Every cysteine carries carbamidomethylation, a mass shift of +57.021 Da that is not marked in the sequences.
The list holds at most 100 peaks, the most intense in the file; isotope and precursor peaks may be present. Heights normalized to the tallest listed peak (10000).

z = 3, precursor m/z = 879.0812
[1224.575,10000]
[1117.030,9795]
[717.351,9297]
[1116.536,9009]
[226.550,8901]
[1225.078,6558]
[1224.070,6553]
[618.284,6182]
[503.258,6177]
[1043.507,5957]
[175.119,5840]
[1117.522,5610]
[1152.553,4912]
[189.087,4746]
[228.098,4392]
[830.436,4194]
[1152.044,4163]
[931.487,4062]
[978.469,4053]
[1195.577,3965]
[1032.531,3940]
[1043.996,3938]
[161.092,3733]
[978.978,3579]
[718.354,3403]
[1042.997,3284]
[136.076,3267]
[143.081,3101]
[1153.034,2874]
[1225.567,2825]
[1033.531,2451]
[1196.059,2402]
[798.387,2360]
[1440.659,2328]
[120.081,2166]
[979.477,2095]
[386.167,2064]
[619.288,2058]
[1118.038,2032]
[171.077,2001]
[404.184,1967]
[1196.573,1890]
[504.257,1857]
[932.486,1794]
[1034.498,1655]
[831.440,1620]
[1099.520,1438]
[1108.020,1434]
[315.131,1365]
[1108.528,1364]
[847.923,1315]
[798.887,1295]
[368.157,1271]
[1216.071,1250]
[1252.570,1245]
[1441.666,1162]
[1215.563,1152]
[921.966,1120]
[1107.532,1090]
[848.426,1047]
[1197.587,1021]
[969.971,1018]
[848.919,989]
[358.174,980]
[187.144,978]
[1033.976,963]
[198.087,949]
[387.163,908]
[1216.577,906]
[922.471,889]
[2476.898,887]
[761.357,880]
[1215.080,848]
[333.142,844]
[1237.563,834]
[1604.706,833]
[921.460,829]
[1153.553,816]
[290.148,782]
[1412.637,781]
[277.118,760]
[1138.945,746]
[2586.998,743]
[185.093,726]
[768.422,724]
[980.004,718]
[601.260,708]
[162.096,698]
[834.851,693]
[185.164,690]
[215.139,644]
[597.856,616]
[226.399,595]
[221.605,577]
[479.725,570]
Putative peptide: STGSAFENFVRDEYTTLVDVNDR
Probability: 99%
Alternative assignments: none
Mods: none
Elemental formula: C113H171N31O42
Calculated mass: 2634.2198 Da
Precursor mass error: +0.8 ppm
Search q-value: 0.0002
Source protein: Uricase (FOMPIDRAFT_1026455, S8EVI9)
Location: 168-190
Labelled peaks: y1 at 175.119, y2 at 290.148, y4 at 503.258, y5 at 618.284, y6 at 717.351, y7 at 830.436, y8 at 931.487, y9 at 1032.531, y10 at 1195.577, y13^2 at 798.387, y14^2 at 847.923, y15^2 at 921.460, y16^2 at 978.469, y17^2 at 1042.997, y19^2 at 1152.044, y21^2 at 1224.070, b2 at 189.087, b4 at 333.142, b5 at 404.184, b13 at 1440.659, b20^2 at 1116.536, y3-NH3 at 387.163, y5-NH3 at 601.260, y16-NH3^2 at 969.971, y17-H2O^2 at 1033.976, y17-NH3^2 at 1034.498, y21-H2O^2 at 1215.080, y21-NH3^2 at 1215.563, b2-H2O at 171.077, b3-H2O at 228.098, b4-H2O at 315.131, b5-H2O at 386.167, b20-H2O^2 at 1107.532, b20-NH3^2 at 1108.020, a2 at 161.092, a13 at 1412.637, internal TL-CO at 187.144, internal TL at 215.139, internal FE at 277.118, immonium F at 120.081, immonium Y at 136.076, a2 13C at 162.096, y4 13C at 504.257, y5 13C at 619.288, y6 13C at 718.354, y13^2 13C at 798.887, y7 13C at 831.440, y14^2 13C at 848.426, y15^2 13C at 921.966, y15^2 13C2 at 922.471, y8 13C at 932.486, y16^2 13C at 978.978, y16^2 13C2 at 979.477, y9 13C at 1033.531, y17^2 13C at 1043.507, b20-NH3^2 13C at 1108.528, b20^2 13C at 1117.030, y19^2 13C at 1152.553, y10 13C at 1196.573, y10 13C2 at 1197.587, y21-NH3^2 13C at 1216.071, y21-NH3^2 13C2 at 1216.577, y21^2 13C at 1224.575, y21^2 13C2 at 1225.078, b13 13C at 1441.666

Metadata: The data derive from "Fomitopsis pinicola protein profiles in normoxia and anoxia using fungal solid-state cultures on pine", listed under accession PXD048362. Organism(s): Fomitopsis pinicola. The protease here was trypsin. Instrument of acquisition: Orbitrap Exploris 480.